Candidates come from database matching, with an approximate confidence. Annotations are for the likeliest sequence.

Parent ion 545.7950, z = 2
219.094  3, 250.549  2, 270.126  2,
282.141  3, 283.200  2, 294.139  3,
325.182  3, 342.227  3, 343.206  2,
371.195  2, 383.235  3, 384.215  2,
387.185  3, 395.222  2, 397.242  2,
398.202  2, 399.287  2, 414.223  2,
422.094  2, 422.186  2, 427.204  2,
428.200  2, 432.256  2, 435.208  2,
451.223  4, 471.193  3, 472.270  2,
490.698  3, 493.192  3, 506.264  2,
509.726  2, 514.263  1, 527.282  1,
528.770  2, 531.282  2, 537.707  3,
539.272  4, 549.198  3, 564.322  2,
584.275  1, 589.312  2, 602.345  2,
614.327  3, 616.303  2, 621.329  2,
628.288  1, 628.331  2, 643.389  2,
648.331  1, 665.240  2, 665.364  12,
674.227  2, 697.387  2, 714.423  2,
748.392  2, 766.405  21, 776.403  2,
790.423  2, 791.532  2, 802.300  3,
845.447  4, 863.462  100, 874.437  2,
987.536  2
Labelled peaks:
451.223	y3
564.322	y4
665.364	y5
766.405	y6
863.462	y7
325.182	b3
527.282	b5
648.331	y5-NH3
748.392	y6-H2O
845.447	y7-H2O
Candidate: NLPTTIFER - 99%
Formula: C49H79N13O15
Precursor mass error: -5.9 ppm
Matched intensity: 57%
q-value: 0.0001
Protein: Aspartate aminotransferase (CCNA_00775, A0A0H3C4K9)
Position in protein: 8-16
Organism: Caulobacter vibrioides
Measured neutral mass: 1089.575 Da

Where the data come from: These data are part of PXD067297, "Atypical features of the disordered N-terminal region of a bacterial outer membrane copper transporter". Species sampled: Caulobacter vibrioides NA1000. Experimental condition: strain: NA1000; medium: PYE. The protease here was trypsin. Data were collected on timsTOF Pro.